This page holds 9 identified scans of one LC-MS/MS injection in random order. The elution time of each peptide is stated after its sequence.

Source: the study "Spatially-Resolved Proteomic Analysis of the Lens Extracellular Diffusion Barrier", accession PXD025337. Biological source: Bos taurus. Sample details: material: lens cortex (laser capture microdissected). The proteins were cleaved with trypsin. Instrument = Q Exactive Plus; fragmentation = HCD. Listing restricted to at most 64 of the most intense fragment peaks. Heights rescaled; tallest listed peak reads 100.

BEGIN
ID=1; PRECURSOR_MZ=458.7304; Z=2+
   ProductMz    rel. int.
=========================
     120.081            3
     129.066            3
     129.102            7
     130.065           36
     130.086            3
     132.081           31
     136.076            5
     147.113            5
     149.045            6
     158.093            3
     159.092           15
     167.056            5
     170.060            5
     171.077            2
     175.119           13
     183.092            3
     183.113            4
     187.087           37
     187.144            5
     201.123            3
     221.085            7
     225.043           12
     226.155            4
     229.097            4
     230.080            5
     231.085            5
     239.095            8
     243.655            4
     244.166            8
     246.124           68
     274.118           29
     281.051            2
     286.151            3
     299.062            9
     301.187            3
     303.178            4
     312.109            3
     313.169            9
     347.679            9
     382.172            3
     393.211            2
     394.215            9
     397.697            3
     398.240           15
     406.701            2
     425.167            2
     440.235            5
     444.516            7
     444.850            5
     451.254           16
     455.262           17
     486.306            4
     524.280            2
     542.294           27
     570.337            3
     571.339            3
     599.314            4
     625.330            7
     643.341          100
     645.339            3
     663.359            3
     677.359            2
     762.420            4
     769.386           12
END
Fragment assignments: {"y1-H2O": 129.102, "y1-NH3": 130.086, "y1": 147.113, "W immonium": 159.092, "y2-H2O": 226.155, "y2": 244.166, "a2": 246.124, "b2": 274.118, "y3": 301.187, "y7-H2O++": 313.169, "y4": 398.240, "y8-NH3++": 406.701, "y5": 455.262, "y6-H2O": 524.280, "y6": 542.294, "y7-H2O": 625.330, "y7": 643.341}
Interpretation: SWTSGPGPK (0.99)
tR = 23.3 min

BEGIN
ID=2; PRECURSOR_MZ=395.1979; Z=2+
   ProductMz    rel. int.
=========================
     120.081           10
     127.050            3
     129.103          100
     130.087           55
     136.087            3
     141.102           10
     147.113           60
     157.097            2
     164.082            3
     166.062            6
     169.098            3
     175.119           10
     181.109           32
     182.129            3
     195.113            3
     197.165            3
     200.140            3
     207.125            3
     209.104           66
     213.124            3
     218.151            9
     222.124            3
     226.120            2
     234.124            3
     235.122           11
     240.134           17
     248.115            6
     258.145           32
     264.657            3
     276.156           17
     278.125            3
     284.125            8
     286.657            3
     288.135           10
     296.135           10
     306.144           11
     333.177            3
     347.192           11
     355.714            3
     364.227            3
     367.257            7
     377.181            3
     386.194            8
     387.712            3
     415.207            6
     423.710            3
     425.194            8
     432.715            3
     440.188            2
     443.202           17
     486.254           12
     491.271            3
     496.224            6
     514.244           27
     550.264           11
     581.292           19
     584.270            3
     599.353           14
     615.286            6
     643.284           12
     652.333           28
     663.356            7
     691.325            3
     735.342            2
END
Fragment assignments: {"F immonium": 120.081, "y1-H2O": 129.103, "y1-NH3": 130.087, "y1": 147.113, "a2": 181.109, "b2": 209.104, "y2-H2O": 258.145, "y2": 276.156, "b3-H2O": 278.125, "ASF-H2O internal": 288.135, "b3": 296.135, "ASF internal": 306.144, "y3": 347.192, "ASFA internal": 377.181, "precursor-H2O++": 386.194, "a4": 415.207, "b4-H2O": 425.194, "b4": 443.202, "b5-H2O": 496.224, "b5": 514.244, "y5": 581.292, "a6": 615.286, "b6": 643.284, "y6": 652.333}
Interpretation: HASFAEK (0.99)
tR = 14.1 min

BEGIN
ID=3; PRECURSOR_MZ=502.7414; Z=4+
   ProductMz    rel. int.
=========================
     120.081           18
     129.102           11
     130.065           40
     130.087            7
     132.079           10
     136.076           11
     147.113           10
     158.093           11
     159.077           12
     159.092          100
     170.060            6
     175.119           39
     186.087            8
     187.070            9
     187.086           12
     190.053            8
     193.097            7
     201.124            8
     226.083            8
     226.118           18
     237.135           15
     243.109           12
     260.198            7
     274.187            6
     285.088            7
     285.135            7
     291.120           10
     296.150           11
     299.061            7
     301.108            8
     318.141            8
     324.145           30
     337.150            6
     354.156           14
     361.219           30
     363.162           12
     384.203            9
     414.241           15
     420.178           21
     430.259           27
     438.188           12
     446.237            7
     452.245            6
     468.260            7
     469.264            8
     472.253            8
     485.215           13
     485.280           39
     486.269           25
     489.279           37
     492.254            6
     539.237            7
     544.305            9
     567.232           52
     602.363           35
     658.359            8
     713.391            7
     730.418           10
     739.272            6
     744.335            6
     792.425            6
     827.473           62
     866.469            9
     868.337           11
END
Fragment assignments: {"y1-NH3": 158.093, "DA-CO internal": 159.077, "W immonium": 159.092, "y1": 175.119, "AN internal": 186.087, "DA internal": 187.070, "QP internal": 226.118, "NQ internal": 243.109, "y2": 274.187, "a2": 296.150, "b2": 324.145, "y3": 361.219, "y7++": 414.241, "b3-H2O": 420.178, "b3": 438.188, "y8-H2O++": 469.264, "y4-NH3": 472.253, "y4": 489.279, "a4": 539.237, "b4": 567.232, "y5": 602.363, "y6-NH3": 713.391, "y6": 730.418, "y7": 827.473, "b6": 868.337}
Interpretation: HWNEWDANQPQLQSVR (0.99)
tR = 37.1 min

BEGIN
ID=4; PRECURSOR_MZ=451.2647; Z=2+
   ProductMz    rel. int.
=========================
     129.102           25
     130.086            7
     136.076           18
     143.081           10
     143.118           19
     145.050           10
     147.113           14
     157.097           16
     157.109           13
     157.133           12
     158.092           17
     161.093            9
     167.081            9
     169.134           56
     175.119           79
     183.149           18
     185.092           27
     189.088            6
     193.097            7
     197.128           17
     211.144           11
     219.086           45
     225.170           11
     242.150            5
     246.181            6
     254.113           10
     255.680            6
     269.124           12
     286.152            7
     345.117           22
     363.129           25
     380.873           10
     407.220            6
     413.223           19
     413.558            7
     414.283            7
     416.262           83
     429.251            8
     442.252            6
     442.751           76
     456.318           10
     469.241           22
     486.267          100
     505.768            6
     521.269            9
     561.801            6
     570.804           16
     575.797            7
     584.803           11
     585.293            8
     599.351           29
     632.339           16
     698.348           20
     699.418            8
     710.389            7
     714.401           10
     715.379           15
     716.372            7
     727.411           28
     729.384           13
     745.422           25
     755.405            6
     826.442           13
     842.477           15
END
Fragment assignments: {"y1-H2O": 157.109, "y1-NH3": 158.092, "y1": 175.119, "LQ internal": 242.150, "y2-NH3": 286.152, "y3": 416.262, "precursor-NH3++": 442.751, "b4-NH3": 469.241, "b4": 486.267, "b5": 599.351, "y5": 632.339, "a6": 699.418, "b6-NH3": 710.389, "b6": 727.411, "y6": 745.422}
Interpretation: RLTDLQR (0.98)
tR = 21.2 min

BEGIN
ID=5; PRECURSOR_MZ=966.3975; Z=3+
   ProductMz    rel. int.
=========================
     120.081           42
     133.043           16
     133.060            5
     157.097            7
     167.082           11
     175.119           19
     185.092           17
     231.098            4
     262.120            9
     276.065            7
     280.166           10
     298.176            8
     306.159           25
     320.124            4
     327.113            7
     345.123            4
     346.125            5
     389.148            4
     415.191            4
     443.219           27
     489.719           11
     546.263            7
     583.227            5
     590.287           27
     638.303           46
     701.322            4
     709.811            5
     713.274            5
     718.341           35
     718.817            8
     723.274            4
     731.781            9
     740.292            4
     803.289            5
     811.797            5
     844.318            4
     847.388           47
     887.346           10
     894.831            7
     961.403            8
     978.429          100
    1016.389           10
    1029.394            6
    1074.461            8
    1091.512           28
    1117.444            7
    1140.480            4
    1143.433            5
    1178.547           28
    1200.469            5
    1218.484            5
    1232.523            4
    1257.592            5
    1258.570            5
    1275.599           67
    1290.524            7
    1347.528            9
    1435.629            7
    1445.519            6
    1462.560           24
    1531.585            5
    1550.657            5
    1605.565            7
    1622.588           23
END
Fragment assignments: {"F immonium": 120.081, "C(cam) immonium": 133.043, "PS-CO internal": 157.097, "PS-H2O internal": 167.082, "y1": 175.119, "PS internal": 185.092, "ET internal": 231.098, "FN internal": 262.120, "DC(cam) internal": 276.065, "PSI-H2O internal": 280.166, "PSI internal": 298.176, "y2": 306.159, "b3": 320.124, "C(cam)PS-H2O internal": 327.113, "C(cam)PS internal": 345.123, "TED internal": 346.125, "MEQ internal": 389.148, "y6-H2O++": 415.191, "y3": 443.219, "y7++": 489.719, "y8++": 546.263, "y4": 590.287, "y10++": 638.303, "y5-NH3": 701.322, "y11-NH3++": 709.811, "y5": 718.341, "b13-NH3++": 723.274, "b13++": 731.781, "b14-NH3++": 803.289, "b14++": 811.797, "y6": 847.388, "b8": 887.346, "b16-H2O++": 894.831, "y7-NH3": 961.403, "y7": 978.429, "b9": 1016.389, "y17++": 1074.461, "y8": 1091.512, "b10": 1117.444, "y9": 1178.547, "b11-H2O": 1200.469, "b11": 1218.484, "y10-H2O": 1257.592, "y10-NH3": 1258.570, "y10": 1275.599, "b12": 1347.528, "y11": 1435.629, "b13-NH3": 1445.519, "b13": 1462.560, "y12": 1550.657, "b14-NH3": 1605.565, "b14": 1622.588}
Interpretation: GDFNGQMHETTEDC(cam)PSIMEQFHMR (0.99)
tR = 43.9 min

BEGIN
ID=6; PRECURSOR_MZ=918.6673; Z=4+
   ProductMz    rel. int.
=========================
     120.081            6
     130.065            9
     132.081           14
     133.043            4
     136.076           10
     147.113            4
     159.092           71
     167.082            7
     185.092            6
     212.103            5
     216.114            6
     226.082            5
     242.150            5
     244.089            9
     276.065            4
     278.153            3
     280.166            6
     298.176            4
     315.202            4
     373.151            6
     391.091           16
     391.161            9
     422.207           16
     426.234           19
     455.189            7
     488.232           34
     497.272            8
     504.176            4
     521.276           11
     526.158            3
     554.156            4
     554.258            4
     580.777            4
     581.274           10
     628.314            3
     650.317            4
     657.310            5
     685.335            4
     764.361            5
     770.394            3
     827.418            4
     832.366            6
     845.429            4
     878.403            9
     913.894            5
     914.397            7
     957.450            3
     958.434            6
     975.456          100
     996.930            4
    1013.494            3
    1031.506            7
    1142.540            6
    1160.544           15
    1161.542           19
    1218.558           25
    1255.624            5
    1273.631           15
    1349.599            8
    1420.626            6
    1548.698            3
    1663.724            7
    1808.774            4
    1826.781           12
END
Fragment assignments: {"F immonium": 120.081, "C(cam) immonium": 133.043, "Y immonium": 136.076, "y1": 147.113, "W immonium": 159.092, "PS-H2O internal": 167.082, "PS internal": 185.092, "PN internal": 212.103, "b2-H2O": 226.082, "LQ internal": 242.150, "C(cam)D internal": 276.065, "y2": 278.153, "PSL-H2O internal": 280.166, "PSL internal": 298.176, "b3-H2O": 373.151, "C(cam)DD internal": 391.091, "b3": 391.161, "y4": 422.207, "PSLQ internal": 426.234, "PNNE internal": 455.189, "y9++": 488.232, "PSLQA internal": 497.272, "IC(cam)DD internal": 504.176, "y5": 521.276, "C(cam)DDY internal": 554.156, "PNNEV internal": 554.258, "b9++": 580.777, "y10++": 581.274, "b10-H2O++": 628.314, "y6": 650.317, "y7": 764.361, "b7-H2O": 827.418, "b13++": 832.366, "b7": 845.429, "y8": 878.403, "b14++": 913.894, "b14++ isotope": 914.397, "y9-H2O": 957.450, "y9-NH3": 958.434, "y9": 975.456, "b16-H2O++": 996.930, "b8-H2O": 1013.494, "b8": 1031.506, "b9-H2O": 1142.540, "b9": 1160.544, "y10": 1161.542, "y11": 1218.558, "b10-H2O": 1255.624, "b10": 1273.631, "y12": 1349.599, "y13": 1420.626, "b12": 1548.698, "b13": 1663.724, "b14-H2O": 1808.774, "b14": 1826.781}
Interpretation: ENFIGRQWEIC(cam)DDYPSLQAMGWPNNEVGSMK (0.99)
tR = 55.9 min

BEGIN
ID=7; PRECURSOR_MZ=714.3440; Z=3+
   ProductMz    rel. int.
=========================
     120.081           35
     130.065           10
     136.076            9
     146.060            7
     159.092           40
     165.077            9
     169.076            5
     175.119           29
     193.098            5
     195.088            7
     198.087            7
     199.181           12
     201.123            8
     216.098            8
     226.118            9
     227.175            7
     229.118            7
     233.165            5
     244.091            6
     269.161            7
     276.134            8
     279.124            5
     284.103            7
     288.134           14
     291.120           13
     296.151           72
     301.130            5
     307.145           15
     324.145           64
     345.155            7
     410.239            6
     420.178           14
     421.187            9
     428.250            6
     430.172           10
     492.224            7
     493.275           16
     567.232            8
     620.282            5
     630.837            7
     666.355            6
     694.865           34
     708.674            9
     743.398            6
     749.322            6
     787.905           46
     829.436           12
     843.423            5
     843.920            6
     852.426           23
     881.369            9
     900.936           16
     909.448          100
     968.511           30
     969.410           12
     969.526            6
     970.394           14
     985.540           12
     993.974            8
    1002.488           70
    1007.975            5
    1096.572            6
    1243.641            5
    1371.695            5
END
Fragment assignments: {"F immonium": 120.081, "W immonium": 159.092, "y1": 175.119, "QP internal": 226.118, "FQ internal": 276.134, "a2": 296.151, "WN internal": 301.130, "b2": 324.145, "b3-H2O": 420.178, "WNE internal": 430.172, "y8++": 493.275, "b4": 567.232, "y10++": 630.837, "y11++": 666.355, "y12++": 694.865, "precursor-NH3+++": 708.674, "y6-NH3": 743.398, "y13++": 787.905, "y14-H2O++": 843.423, "y14-NH3++": 843.920, "y14++": 852.426, "b7": 881.369, "y15-NH3++": 900.936, "y15++": 909.448, "y8-NH3": 968.511, "y8": 985.540, "y16-NH3++": 993.974, "y16++": 1002.488, "y9-NH3": 1096.572, "y10-NH3": 1243.641, "y12-NH3": 1371.695}
Interpretation: HWNEWGAFQPQMQAVRR (0.99)
tR = 42.4 min

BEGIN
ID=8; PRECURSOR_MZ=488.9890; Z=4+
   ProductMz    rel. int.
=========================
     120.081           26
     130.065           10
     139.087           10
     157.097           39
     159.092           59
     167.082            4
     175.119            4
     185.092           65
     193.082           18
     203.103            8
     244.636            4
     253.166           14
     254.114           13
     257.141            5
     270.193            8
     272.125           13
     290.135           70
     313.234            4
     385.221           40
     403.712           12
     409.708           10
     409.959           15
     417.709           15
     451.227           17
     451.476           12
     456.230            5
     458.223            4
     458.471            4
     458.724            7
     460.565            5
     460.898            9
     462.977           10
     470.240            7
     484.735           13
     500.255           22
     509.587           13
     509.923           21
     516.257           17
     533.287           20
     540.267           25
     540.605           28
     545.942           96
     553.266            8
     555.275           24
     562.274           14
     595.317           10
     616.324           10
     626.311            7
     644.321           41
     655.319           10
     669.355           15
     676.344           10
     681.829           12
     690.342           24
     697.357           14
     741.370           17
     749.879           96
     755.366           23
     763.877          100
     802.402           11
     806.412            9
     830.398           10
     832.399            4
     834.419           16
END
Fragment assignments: {"F immonium": 120.081, "PS-CO internal": 157.097, "W immonium": 159.092, "PS-H2O internal": 167.082, "PS internal": 185.092, "y2": 193.082, "b2-NH3": 253.166, "b2": 270.193, "y3-H2O": 272.125, "y3": 290.135, "b3": 385.221, "b11+++": 460.565, "precursor-NH3++++": 484.735, "b12+++": 509.587, "b12+++ isotope": 509.923, "b4": 516.257, "y10-H2O++": 553.266, "b13+++": 555.275, "y10++": 562.274, "a5": 616.324, "b9++": 626.311, "b5": 644.321, "y11++": 655.319, "b11-NH3++": 681.829, "b11++": 690.342, "b12-NH3++": 755.366, "b12++": 763.877, "a6": 802.402, "b6": 830.398, "b13++": 832.399}
Interpretation: IRDMQWHQRGAFHPSS (0.99)
tR = 27.8 min

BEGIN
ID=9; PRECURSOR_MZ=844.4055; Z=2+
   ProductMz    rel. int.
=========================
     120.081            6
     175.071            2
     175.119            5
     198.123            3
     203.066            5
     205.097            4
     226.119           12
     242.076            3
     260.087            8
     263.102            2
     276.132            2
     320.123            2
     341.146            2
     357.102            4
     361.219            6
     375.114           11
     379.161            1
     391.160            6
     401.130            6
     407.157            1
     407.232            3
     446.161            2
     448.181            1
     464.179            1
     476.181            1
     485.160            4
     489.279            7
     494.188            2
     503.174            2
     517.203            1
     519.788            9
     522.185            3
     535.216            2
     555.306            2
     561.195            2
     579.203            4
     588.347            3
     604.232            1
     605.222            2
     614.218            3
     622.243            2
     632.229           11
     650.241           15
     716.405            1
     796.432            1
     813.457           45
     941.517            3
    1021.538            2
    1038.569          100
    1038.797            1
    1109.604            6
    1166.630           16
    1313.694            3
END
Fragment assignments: {"F immonium": 120.081, "a2": 175.071, "y1": 175.119, "PQ-CO internal": 198.123, "b2": 203.066, "FG internal": 205.097, "PQ internal": 226.119, "b3-H2O": 242.076, "b3": 260.087, "DF internal": 263.102, "FGA internal": 276.132, "GDF internal": 320.123, "b4-H2O": 357.102, "y3": 361.219, "b4": 375.114, "DFGA internal": 391.160, "SGDF internal": 407.157, "y4": 489.279, "a5": 494.188, "y9++": 519.788, "b5": 522.185, "y10++": 555.306, "b6-H2O": 561.195, "b6": 579.203, "y5": 588.347, "a7": 622.243, "b7-H2O": 632.229, "b7": 650.241, "y6": 716.405, "y7-NH3": 796.432, "y7": 813.457, "y8": 941.517, "y9-NH3": 1021.538, "y9": 1038.569, "y10": 1109.604, "y11": 1166.630, "y12": 1313.694}
Interpretation: DSGDFGAPQPQVQSVR (0.99)
tR = 30.6 min